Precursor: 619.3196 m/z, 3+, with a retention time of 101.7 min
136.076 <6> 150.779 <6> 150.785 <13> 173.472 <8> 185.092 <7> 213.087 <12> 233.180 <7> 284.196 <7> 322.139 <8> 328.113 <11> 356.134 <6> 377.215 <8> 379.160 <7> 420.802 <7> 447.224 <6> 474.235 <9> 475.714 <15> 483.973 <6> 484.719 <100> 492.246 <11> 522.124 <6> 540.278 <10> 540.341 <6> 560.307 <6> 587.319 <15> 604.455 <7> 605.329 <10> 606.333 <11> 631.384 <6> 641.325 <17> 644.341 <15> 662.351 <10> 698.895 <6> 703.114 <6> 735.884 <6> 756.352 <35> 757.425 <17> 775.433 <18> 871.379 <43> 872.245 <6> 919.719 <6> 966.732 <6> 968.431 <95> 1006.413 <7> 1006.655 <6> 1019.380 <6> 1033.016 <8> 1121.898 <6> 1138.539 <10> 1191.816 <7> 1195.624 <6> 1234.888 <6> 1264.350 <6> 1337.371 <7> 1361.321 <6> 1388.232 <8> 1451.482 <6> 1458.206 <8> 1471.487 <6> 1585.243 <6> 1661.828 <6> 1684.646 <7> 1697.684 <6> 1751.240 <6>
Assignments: 377.215 y3+ +TTR, 540.278 y4+ +Y, 641.325 y5+ +T, 756.352 y6+ +D, 871.379 y7+ +D, 968.431 y8+ +P, 484.719 y8++, 1138.539 y10+ +GL, 492.246 b5+, 605.329 b6+ +L, 775.433 b8+ +IG, 475.714 y8-H2O++, 474.235 b5-H2O+, 587.319 b6-H2O+, 757.425 b8-H2O+, 185.092 int PD-CO, 213.087 int PD, 284.196 int LIG, 322.139 int SYA, 328.113 int PDD, 379.160 int GSYA, 136.076 Imm-Y
Top hit: LGSYALIGLPDDTYTTR, probability 99%
Molecular formula: C83H130N20O28
Error: +0.3 ppm
Explained intensity: 61%
Neutral mass: 1854.937 Da
Order not shown by the fragments: L1-A5, T15-R17

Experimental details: The sample under study is from Chlamydomonas reinhardtii. Conditions of this sample: material: soluble secretome of mating gametes; extract: SDS-PAGE gel slice, tryptic digest. Proteins were digested with trypsin. The instrument in this experiment was Orbitrap Fusion.